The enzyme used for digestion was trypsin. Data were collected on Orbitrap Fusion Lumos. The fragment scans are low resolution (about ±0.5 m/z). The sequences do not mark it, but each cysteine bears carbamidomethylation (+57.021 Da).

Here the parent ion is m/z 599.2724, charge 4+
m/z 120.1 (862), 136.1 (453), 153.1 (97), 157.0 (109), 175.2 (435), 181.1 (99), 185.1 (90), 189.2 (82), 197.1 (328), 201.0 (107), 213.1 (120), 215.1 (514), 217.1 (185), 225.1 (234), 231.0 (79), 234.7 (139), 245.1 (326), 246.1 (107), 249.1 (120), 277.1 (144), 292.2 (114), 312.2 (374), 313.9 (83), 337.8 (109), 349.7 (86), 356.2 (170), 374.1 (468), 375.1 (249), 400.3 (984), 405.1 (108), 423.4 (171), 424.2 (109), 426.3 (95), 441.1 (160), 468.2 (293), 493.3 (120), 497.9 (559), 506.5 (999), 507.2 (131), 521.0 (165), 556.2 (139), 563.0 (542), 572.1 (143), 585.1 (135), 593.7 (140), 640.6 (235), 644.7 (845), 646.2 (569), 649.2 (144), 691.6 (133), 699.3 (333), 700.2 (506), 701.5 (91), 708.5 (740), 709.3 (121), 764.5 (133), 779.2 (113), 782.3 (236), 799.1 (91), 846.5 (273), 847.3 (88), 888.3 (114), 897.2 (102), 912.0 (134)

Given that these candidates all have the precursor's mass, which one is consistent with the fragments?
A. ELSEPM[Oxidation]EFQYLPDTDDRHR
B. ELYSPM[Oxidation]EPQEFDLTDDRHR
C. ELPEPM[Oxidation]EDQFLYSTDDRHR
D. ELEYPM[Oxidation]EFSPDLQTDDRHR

Select A (ELSEPM[Oxidation]EFQYLPDTDDRHR). Count the b and y ions that match: 19 for A, 12 for B, 9 for C and 11 for D.

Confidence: secure, 99%
Labelled peaks: Imm-F at 120.1; Imm-Y at 136.1; y1 at 175.2; a2 at 215.1; b2-H2O at 225.1; y3++ at 234.7; y4++ at 292.2; y2 at 312.2; y5++ at 349.7; y6++ at 400.3; b4-H2O at 441.1; y3 at 468.2; y8++ at 506.5; b5 at 556.2; y9++ at 563.0; y10++ at 644.7; y15+++ at 646.2; y11++ at 708.5; y6-NH3 or y12++ at 782.3; y13++ at 846.5